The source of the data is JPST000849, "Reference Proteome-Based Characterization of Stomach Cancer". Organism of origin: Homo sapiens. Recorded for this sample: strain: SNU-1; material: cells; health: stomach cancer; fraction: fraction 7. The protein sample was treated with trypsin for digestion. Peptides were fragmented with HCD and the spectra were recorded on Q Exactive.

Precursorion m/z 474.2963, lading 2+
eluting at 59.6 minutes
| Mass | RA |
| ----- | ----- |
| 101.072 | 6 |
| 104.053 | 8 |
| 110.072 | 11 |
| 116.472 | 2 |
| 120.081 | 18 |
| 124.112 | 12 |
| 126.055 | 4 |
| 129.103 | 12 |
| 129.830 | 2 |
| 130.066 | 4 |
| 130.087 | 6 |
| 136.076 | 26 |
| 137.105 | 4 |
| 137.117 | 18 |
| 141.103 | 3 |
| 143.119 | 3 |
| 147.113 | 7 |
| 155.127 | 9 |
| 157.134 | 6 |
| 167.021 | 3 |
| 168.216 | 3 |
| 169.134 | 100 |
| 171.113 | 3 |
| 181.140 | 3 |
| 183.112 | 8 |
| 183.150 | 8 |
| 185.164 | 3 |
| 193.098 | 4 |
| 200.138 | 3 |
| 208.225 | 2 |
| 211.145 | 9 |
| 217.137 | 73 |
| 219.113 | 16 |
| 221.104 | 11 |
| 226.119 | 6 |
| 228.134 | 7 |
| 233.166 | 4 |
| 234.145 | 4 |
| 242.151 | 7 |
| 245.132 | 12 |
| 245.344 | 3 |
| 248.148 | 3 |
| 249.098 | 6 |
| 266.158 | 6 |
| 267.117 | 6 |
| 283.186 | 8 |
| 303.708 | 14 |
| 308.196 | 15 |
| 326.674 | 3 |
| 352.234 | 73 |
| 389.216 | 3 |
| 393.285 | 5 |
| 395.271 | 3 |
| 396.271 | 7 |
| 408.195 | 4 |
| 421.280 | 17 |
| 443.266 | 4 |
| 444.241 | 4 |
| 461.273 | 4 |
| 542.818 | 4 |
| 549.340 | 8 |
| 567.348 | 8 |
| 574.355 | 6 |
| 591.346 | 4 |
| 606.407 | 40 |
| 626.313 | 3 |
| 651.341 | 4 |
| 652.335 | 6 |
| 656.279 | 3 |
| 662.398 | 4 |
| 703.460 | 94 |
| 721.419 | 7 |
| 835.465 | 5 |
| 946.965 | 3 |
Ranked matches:
1. LMPPLIQK(+8): secure, 98%
Modified residues: a heavy SILAC label on K8
Molecular formula: C38[13C]6H78N8[15N]2O10S
Theoretical neutral mass: 946.5765 Da
Explained intensity: 52%
Bond coverage: 5 of 7
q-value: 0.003
Order taken from the database: L1-M2, P4-L5
Fragment assignments: 703.460 = y6 | 352.234 = y6^2 | 217.137 = a2 | 606.407 = y5 | 137.117 = y1-18 | 421.280 = int. PPLI | 308.196 = int. PPL | 303.708 = y5^2 | 245.132 = b2 | 155.127 = y1 | 211.145 = int. PL | 283.186 = y2 | 549.340 = int. PPLIQ | 104.053 = Imm-M | 183.150 = int. PL-28 | 242.151 = int. IQ | 396.271 = y3 | 101.072 = Imm-Q | 266.158 = y2-17